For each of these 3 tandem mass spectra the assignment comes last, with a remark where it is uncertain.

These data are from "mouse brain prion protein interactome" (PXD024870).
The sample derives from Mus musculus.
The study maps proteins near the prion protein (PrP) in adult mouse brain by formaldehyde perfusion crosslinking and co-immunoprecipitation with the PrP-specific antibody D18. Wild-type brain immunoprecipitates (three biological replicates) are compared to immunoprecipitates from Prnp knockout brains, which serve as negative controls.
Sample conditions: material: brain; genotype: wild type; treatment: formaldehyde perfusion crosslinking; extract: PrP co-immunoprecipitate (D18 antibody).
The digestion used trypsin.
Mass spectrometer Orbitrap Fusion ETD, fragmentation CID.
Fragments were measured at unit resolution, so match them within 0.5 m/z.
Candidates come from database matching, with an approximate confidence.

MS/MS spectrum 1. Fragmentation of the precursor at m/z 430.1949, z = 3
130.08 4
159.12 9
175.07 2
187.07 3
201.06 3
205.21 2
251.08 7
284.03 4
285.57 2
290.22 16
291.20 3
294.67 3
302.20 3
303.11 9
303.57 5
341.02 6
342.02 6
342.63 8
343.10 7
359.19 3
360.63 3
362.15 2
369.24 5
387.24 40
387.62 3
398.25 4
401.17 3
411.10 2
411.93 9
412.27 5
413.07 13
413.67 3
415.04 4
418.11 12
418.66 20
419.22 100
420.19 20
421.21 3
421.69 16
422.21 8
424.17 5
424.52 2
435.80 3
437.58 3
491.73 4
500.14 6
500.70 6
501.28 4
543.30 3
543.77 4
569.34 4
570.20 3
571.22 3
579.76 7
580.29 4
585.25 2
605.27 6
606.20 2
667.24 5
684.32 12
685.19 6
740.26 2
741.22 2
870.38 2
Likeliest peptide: EPVQDDSDLDR
Posterior probability: 0.95
Chemical formula: C51H81N15O24
Bond coverage: 6 of 10
From protein: Cytoplasmic dynein 1 intermediate chain 1 (Dync1i1, O88485)
Labelled peaks:
130.08 4 ?
159.12 9 ?
175.07 2 y1
187.07 3 ?
201.06 3 ?
205.21 2 ?
251.08 7 ?
284.03 4 ?
285.57 2 ?
290.22 16 y2
291.20 3 ?
294.67 3 ?
302.20 3 ?
303.11 9 y5++
303.57 5 ?
341.02 6 ?
342.02 6 ?
342.63 8 b6++
343.10 7 ?
359.19 3 ?
360.63 3 ?
362.15 2 ?
369.24 5 ?
387.24 40 ?
387.62 3 ?
398.25 4 ?
401.17 3 ?
411.10 2 ?
411.93 9 ?
412.27 5 ?
413.07 13 ?
413.67 3 ?
415.04 4 ?
418.11 12 ?
418.66 20 y7++
419.22 100 ?
420.19 20 ?
421.21 3 ?
421.69 16 ?
422.21 8 ?
424.17 5 ?
424.52 2 ?
435.80 3 ?
437.58 3 ?
491.73 4 ?
500.14 6 ?
500.70 6 ?
501.28 4 ?
543.30 3 ?
543.77 4 ?
569.34 4 b5
570.20 3 ?
571.22 3 ?
579.76 7 ?
580.29 4 y10++
585.25 2 ?
605.27 6 y5
606.20 2 y5 M+1
667.24 5 ?
684.32 12 b6
685.19 6 b6 M+1
740.26 2 ?
741.22 2 ?
870.38 2 ?

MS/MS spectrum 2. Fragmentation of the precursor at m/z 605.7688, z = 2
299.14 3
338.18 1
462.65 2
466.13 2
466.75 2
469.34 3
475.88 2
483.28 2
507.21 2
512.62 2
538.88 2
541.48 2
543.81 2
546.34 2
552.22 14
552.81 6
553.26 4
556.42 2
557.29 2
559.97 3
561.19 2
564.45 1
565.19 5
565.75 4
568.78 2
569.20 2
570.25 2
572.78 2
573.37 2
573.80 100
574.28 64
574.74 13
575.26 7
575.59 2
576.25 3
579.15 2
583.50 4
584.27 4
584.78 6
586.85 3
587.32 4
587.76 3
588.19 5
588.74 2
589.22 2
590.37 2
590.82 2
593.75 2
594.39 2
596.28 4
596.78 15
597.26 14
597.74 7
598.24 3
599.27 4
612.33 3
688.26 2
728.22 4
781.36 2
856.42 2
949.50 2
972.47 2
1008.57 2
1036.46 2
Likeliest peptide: YYRENM(ox)YR
Posterior probability: 0.90
Chemical formula: C53H75N15O16S
Bond coverage: 3 of 7
Labelled peaks:
299.14 3 a2
338.18 1 ?
462.65 2 ?
466.13 2 ?
466.75 2 ?
469.34 3 ?
475.88 2 ?
483.28 2 ?
507.21 2 ?
512.62 2 ?
538.88 2 ?
541.48 2 ?
543.81 2 ?
546.34 2 ?
552.22 14 ?
552.81 6 ?
553.26 4 ?
556.42 2 ?
557.29 2 ?
559.97 3 ?
561.19 2 ?
564.45 1 ?
565.19 5 ?
565.75 4 ?
568.78 2 ?
569.20 2 ?
570.25 2 ?
572.78 2 ?
573.37 2 ?
573.80 100 ?
574.28 64 ?
574.74 13 ?
575.26 7 ?
575.59 2 ?
576.25 3 ?
579.15 2 ?
583.50 4 ?
584.27 4 a4
584.78 6 ?
586.85 3 ?
587.32 4 ?
587.76 3 ?
588.19 5 ?
588.74 2 ?
589.22 2 ?
590.37 2 ?
590.82 2 ?
593.75 2 ?
594.39 2 ?
596.28 4 ?
596.78 15 parent-H2O++
597.26 14 ?
597.74 7 ?
598.24 3 ?
599.27 4 y4
612.33 3 b4
688.26 2 ?
728.22 4 y5
781.36 2 ?
856.42 2 b6-NH3
949.50 2 ?
972.47 2 ?
1008.57 2 ?
1036.46 2 b7

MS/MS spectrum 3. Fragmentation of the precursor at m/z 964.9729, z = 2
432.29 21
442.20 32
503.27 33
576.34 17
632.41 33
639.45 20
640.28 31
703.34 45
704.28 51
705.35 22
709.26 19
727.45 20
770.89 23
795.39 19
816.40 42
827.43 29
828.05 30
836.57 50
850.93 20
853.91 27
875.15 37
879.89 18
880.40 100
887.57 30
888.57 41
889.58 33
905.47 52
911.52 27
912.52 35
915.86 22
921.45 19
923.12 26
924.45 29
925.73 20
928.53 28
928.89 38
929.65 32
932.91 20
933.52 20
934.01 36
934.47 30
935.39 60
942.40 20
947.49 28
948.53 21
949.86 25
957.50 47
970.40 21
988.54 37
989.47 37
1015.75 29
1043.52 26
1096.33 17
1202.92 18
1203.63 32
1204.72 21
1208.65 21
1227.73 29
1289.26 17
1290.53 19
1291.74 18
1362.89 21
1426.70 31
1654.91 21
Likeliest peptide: no peptide assigned